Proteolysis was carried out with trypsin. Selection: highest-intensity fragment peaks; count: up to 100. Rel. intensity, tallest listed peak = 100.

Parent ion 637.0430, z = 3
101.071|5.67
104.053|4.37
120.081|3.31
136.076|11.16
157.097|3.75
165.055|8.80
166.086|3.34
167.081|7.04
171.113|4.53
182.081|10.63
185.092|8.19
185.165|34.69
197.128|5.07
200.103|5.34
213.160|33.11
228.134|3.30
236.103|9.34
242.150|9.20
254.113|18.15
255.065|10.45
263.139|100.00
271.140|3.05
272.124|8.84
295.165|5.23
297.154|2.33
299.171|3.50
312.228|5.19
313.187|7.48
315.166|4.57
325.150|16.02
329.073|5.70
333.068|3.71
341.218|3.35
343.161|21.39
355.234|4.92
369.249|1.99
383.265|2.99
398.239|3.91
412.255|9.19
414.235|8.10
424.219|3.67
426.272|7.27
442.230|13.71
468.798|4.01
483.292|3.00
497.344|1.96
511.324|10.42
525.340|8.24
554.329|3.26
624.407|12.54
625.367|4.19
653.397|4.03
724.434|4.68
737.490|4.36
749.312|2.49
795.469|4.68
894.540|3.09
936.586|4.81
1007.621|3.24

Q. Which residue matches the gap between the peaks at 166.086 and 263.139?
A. A residue mass of 97.053, that of proline (P), matches the observed gap of 97.053.

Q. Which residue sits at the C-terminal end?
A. Phenylalanine (F)

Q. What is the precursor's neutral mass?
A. 1908.107 Da; that is (m/z − 1.00728) times 3.

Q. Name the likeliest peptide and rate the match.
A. IVVAGALLQAAVVPSSAVPF (high, 99%)

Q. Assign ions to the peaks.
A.
  101.071 imm(Q)
  120.081 imm(F)
  157.097 PS-CO internal
  166.086 y1+
  167.081 PS-H2O internal
  171.113 VA internal
  185.092 PS internal
  185.165 a2+
  197.128 VP internal
  200.103 QA internal
  213.160 b2+
  228.134 VAG internal
  242.150 LQ internal
  254.113 PSS-H2O internal
  263.139 y2+
  271.140 QAA internal
  272.124 PSS internal
  299.171 VAGA internal
  312.228 b3+
  313.187 LQA internal
  341.218 AAVV internal
  343.161 PSSA internal
  355.234 LLQ internal
  383.265 b4+
  426.272 ALLQ internal
  442.230 PSSAV internal
  511.324 b6+
  624.407 b7+
  737.490 b8+
  936.586 b10+
  1007.621 b11+

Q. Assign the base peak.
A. m/z 263.139 corresponds to y2+, i.e. the last 2 residues (PF), charge 1+.

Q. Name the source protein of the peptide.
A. Deoxyribonuclease-1 (Dnase1, P21704), residues 236 to 255.

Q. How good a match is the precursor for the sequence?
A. We calculate m/z 637.0434, so the error is -0.7 ppm.

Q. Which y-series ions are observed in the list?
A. y1 and y2.